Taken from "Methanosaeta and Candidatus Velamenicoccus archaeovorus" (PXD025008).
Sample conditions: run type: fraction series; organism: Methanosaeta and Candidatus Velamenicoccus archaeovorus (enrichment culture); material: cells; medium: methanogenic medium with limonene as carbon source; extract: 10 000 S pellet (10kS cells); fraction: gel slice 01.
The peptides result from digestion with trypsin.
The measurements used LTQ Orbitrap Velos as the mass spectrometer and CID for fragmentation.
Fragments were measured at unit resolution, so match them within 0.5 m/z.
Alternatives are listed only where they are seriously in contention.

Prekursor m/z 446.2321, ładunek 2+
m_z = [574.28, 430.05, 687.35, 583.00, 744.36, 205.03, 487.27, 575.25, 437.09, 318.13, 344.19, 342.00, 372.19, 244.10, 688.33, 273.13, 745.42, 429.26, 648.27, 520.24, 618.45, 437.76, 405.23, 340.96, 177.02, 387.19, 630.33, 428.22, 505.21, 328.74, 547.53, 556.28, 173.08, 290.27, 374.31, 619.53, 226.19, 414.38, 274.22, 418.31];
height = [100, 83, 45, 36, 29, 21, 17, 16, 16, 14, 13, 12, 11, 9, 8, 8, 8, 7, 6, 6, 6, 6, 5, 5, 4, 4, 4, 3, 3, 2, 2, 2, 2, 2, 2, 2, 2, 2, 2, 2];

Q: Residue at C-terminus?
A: Lysine, symbol K.

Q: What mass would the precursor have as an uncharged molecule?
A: That works out to 890.450 Da: (m/z − 1.00728) × 2.

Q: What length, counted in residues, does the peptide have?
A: 9 residues long.

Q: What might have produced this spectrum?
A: FGISDGAPK, probability 99%

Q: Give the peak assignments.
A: 244.10 is y2, 372.19 is y4, 487.27 is y5, 574.28 is y6, 687.35 is y7, 344.19 is y7^2, 744.36 is y8, 205.03 is b2, 318.13 is b3, 405.23 is b4, 520.24 is b5, 648.27 is b7, 226.19 is y2-H2O, 556.28 is y6-H2O, 387.19 is b4-H2O, 630.33 is b7-H2O, 177.02 is a2, 290.27 is a3, 437.09 is parent-H2O^2, 575.25 is y6+i, 688.33 is y7+i

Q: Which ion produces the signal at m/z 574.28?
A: The ion y6 accounts for m/z 574.28: the last 6 residues (SDGAPK), charge 1+.

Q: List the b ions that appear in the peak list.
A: b2, b3, b4, b5 and b7.

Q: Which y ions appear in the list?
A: y2, y4, y5, y6, y7 and y8.